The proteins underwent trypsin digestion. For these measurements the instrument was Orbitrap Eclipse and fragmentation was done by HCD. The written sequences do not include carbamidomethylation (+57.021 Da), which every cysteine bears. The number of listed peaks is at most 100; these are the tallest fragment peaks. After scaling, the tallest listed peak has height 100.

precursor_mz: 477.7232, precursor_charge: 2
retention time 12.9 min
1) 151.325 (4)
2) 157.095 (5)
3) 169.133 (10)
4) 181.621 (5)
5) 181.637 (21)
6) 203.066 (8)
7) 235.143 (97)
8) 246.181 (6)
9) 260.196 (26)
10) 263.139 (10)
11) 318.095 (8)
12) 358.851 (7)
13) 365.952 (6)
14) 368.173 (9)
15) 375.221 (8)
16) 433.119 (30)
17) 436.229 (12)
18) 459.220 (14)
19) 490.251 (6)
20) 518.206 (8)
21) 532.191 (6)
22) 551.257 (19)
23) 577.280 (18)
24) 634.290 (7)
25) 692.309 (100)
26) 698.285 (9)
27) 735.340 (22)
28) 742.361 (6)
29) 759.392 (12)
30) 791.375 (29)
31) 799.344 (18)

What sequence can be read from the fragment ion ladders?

The neutral mass calculated from the precursor m/z 477.7232 and charge 2+ is 953.432 Da.

y ions in order from the C-terminus, measured from water plus a proton (19.018):
y2 260.196: +241.178 = a gap that could be K + L/I
y3 375.221: +115.025 = D
y4 490.251: +115.030 = D
y5 577.280: +87.029 = S
y6 692.309: +115.029 = D
y7 791.375: +99.066 = V
Mass difference, last y ion to MH+: 163.06 = Y

The steps fix YVDSDD<gap 241.178>, where a mass stands for residues that they leave open.

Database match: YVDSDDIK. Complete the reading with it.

Gap 241.178 -> IK (241.179)
Peptide mass: 953.434 Da (calculated).

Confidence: confident, 99%
What each peak is: 203.07 = int DS | 235.14 = a2 | 260.20 = y2 | 263.14 = b2 | 318.10 = int DSD | 375.22 = y3 | 433.12 = int DSDD | 490.25 = y4 | 577.28 = y5 | 692.31 = y6 | 791.38 = y7